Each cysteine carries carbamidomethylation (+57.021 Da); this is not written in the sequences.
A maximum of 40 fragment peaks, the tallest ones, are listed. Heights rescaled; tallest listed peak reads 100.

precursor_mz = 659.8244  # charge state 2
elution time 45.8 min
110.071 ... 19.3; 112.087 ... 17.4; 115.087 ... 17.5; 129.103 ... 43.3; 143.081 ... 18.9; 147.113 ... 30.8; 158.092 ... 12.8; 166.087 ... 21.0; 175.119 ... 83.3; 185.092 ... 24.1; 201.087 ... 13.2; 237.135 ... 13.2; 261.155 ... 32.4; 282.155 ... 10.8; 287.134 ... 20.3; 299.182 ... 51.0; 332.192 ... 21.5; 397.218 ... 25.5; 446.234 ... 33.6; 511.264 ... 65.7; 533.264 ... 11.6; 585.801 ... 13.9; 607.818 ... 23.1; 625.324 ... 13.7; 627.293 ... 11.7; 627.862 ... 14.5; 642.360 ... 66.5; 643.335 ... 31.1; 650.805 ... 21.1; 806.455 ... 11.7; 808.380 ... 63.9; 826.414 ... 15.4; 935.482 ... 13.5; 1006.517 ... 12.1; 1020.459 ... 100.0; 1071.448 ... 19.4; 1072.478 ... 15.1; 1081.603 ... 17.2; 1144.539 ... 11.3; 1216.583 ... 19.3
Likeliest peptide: AARPDAMICTGR
Confidence: probable, 90%
Theoretical neutral mass: 1317.6282 Da | Error: +4.6 ppm | Explained intensity: 41% | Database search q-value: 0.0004 | Observed mass: 1317.634 Da | Stretches of unproven order: P4-D5, A6-G11
Interpreted peaks: 112.087 (immonium R-NH3), 115.087 (a(2)+), 143.081 (b(2)+), 158.092 (y(1)-NH3+), 175.119 (y(1)+), 282.155 (b(3)-NH3+), 299.182 (b(3)+), 511.264 (b(5)+), 808.380 (y(7)+), 1020.459 (y(9)+)

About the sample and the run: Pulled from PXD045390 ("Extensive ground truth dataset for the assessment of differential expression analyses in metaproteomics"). The peptides come from proteins digested with trypsin. Mass spectrometer Orbitrap Exploris 480, fragmentation HCD.